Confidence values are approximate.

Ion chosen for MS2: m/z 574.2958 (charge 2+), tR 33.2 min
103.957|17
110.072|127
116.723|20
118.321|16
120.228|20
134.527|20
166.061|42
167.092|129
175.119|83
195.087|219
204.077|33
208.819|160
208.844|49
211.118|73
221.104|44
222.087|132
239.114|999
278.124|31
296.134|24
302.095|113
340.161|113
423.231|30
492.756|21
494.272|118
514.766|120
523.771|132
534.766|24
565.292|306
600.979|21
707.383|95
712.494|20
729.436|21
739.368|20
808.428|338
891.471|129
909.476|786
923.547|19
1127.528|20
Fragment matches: 175.119 = y1 | 423.231 = y3 | 494.272 = y4 | 707.383 = y6 | 808.428 = y7 | 909.476 = y8 | 523.771 = y9^2+ | 239.114 = b2 | 340.161 = b3 | 891.471 = y8-H2O | 514.766 = y9-H2O^2+ | 221.104 = b2-H2O | 211.118 = a2 | 565.292 = precursor-H2O^2+ | 110.072 = H immonium
Interpretation: THTTNVATFR
Confidence: 0.99
PTMs: none
Formula: C49H78N16O16
Calculated mass: 1146.5782 Da
Neutral mass: 1146.577 Da
Order taken from the database: N5-V6, T8-F9

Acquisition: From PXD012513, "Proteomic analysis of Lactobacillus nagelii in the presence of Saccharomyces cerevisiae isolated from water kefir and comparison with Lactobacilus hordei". Experimental condition: organism: Liquorilactobacillus hordei; strain: TMW 1.1822; material: whole culture cells; treatment: none (single culture); time: 10 hour; medium: water kefir medium. Digestion protease: trypsin. Setup: Q Exactive HF, HCD.